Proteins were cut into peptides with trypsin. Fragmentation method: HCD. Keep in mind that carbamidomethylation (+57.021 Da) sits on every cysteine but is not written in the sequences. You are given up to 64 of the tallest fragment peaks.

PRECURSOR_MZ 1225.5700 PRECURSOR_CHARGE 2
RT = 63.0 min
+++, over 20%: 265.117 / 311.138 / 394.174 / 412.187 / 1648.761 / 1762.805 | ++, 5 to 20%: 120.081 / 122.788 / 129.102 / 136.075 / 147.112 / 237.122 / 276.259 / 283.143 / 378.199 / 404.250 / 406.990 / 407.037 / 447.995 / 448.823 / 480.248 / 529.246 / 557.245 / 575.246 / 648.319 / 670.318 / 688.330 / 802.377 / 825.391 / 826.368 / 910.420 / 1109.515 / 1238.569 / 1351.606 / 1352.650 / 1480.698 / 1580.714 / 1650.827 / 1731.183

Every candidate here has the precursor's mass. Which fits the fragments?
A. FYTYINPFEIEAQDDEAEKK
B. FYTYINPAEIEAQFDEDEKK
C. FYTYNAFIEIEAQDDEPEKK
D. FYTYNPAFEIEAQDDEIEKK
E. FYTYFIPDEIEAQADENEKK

Which one? B, FYTYINPAEIEAQFDEDEKK. b and y ions with a match: 9 for A, 14 for B, 5 for C, 5 for D and 5 for E.

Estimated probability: 99%
Explained peaks: F immonium at 120.08; y1-H2O at 129.10; Y immonium at 136.08; y1 at 147.11; int(YT-CO) at 237.12; int(YT) at 265.12; a2 at 283.14; b2 at 311.14; int(TYI) at 378.20; b3-H2O at 394.17; y3 at 404.25; b3 at 412.19; b4-H2O at 557.25; b4 at 575.25; y5 at 648.32; b5-H2O at 670.32; b5 at 688.33; b6 at 802.38; y7 at 910.42; y9 at 1109.52; y10 at 1238.57; y12 at 1480.70; y14 at 1648.76; y15 at 1762.81